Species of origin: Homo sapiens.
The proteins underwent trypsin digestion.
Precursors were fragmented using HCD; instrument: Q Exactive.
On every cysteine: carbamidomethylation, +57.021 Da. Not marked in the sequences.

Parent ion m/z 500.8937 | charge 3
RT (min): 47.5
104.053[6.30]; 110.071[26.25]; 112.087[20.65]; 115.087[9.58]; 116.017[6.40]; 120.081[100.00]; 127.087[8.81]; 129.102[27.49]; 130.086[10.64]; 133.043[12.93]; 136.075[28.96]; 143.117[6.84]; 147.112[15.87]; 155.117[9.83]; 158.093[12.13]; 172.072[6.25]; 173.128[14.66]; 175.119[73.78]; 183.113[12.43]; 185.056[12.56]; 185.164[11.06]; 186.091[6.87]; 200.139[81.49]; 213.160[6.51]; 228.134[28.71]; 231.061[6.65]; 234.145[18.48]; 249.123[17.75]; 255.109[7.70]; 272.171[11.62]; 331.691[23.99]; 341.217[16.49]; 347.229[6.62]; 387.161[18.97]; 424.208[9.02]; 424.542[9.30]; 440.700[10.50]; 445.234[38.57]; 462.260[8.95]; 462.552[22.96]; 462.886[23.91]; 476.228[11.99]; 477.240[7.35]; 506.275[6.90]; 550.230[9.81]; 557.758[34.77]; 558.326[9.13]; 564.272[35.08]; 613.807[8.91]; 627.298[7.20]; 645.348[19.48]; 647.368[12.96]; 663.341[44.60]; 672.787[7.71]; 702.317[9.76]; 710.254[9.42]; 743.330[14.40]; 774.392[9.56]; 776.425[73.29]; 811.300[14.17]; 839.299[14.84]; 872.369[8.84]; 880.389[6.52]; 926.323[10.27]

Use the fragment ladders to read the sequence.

The precursor, m/z 500.8937 with charge state 3+, has neutral mass 1499.659 Da.

b series, read from the N-terminus, beginning at a proton (1.007):
b2 231.061: +230.054 = possibly D + D
b3 387.161: +156.100 = R
b4 550.230: +163.069 = Y
b5 710.254: +160.024 = C(+57.02)
b6 839.299: +129.045 = E
b7 926.323: +87.024 = S
From the final b ion to the whole peptide (MH+ minus water): 556.33 = a gap of unknown composition

Together the steps give (230.054 Da)RYCES(556.33 Da), with each open stretch written as its mass.

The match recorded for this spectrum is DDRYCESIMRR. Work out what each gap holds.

DD accounts for the 230.054 gap (calc. 230.054).
IMRR accounts for the 556.33 gap (calc. 556.327).
Whole peptide: calculated 1499.661 Da, measured 1499.659.

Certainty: firm, 99%
Explained peaks:
175.12,y1
445.23,y3-NH3
557.76,y8^2
136.08,Imm-Y
331.69,y5^2
462.89,y10^3 iso1
462.55,y10^3
112.09,Imm-R-NH3
645.35,y5-NH3
387.16,b3
839.30,b6
811.30,a6
133.04,Imm-C(cam)
158.09,y1-NH3
476.23,y7^2
926.32,b7
550.23,b4
774.39,y6-NH3
710.25,b5
424.54,y9^3 iso1
424.21,y9^3
462.26,y3
627.30,y9-NH3^2
231.06,b2
104.05,Imm-M